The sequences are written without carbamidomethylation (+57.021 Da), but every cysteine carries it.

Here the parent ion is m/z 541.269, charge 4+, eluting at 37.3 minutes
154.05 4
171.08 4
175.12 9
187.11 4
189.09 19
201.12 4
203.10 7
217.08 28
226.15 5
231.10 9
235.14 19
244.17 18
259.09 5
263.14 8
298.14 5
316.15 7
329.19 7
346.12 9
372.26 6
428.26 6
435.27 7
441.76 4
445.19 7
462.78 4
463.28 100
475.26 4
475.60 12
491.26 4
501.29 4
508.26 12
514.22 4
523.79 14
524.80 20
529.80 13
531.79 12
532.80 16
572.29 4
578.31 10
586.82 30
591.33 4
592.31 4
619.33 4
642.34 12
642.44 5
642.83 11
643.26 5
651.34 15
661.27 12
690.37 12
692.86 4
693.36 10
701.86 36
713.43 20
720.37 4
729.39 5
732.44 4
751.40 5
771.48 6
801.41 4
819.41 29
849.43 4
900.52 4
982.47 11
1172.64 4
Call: SEVSEEVTENGTEEAAKKPK (near certain, 99%)
Mods: none
Formula: C89H148N24O38
Calculated mass: 2161.0386 Da
Cleavages seen: 13 of 19
From protein: DNA-directed RNA polymerase I subunit RPA43 (POLR1F, Q3B726)
Residues: 208-227
Species: Homo sapiens
Order not fixed by the main ion series: S1-E2, S4-E6, A15-K17, P19-K20
Interpreted peaks:
mz,ion
189.09,a2
217.08,b2
226.15,y2-H2O
244.17,y2
298.14,b3-H2O
316.15,b3
346.12,int(SEE)
372.26,y3
441.76,y8-H2O^2
445.19,int(EVSE)
501.29,y9^2
514.22,b5-H2O
529.80,y10^2
578.31,y11-NH3^2
586.82,y11^2
642.44,y6
642.83,y12-NH3^2
643.26,b6-H2O
651.34,y12^2
661.27,b6
692.86,y13-H2O^2
693.36,y13-NH3^2
701.86,y13^2
751.40,y14^2
771.48,y7
900.52,y8
1172.64,y11

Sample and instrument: Sample origin: Homo sapiens. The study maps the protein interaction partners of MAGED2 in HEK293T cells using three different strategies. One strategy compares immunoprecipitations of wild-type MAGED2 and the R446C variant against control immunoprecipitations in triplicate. Conditions of this sample: strain: HEK293T; material: cells. Cleaved with trypsin. Fragmentation method: HCD.